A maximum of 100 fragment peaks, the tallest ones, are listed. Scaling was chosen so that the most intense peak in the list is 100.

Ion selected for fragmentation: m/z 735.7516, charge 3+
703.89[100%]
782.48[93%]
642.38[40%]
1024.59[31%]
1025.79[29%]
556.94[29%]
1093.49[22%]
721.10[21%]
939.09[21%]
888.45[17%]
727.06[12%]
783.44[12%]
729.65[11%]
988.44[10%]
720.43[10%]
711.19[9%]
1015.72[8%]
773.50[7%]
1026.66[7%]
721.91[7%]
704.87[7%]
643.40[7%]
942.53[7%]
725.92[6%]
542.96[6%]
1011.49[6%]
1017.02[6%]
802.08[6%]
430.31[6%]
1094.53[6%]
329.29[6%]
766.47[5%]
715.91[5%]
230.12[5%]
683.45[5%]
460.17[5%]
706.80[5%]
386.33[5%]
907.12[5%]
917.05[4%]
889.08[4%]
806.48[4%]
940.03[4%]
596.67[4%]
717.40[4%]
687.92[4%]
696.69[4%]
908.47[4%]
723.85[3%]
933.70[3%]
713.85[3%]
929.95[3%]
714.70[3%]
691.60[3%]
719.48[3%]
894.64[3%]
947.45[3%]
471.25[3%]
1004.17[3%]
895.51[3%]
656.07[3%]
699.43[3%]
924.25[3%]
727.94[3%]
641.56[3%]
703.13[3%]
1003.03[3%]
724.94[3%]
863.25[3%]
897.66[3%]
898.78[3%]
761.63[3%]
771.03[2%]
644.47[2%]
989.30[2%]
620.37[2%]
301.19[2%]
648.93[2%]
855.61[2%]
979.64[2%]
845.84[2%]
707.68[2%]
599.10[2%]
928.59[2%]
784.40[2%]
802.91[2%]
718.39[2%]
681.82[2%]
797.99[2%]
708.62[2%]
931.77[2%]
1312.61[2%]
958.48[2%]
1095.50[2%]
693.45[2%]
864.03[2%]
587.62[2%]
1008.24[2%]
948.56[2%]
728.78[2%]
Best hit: [TMT6plex]-VTPDLK[TMT6plex]PTETANSAFR
Certainty: 99%
Alternative assignments: nothing close
Modified residues: a TMT 6/10/11-plex tag on the N-terminus and a TMT 6/10/11-plex tag on K6 | Calculated monoisotopic mass: 2204.2207 Da | Explained intensity: 38% | Backbone bonds with an ion: 10 of 15 | Organism: Mus musculus | Precursor neutral mass: 2204.233 Da
Assigned peaks: y7 at 766.47, y10 at 1093.49, y11 2+ at 725.92, y12 2+ at 782.48, y14 2+ at 888.45, y15 2+ at 939.09, b1 at 329.29, b2 at 430.31, b4 at 642.38, b6 2+ at 556.94, b9 2+ at 720.43, b10 2+ at 771.03, b11 2+ at 806.48, b13 2+ at 907.12, b14 2+ at 942.53, precursor-H2O 3+ at 729.65, b4 M+1 at 643.40, y10 M+1 at 1094.53

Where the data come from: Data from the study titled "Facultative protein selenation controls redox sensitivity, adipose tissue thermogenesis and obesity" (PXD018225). Sample source (organism): Mus musculus. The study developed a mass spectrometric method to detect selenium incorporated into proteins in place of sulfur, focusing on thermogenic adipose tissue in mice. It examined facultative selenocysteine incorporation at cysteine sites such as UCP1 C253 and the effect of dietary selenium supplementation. Enzyme used for proteolysis: trypsin. Tandem mass spectra were obtained on LTQ Orbitrap Velos by means of CID fragmentation. Fragment tolerance: 0.5 m/z.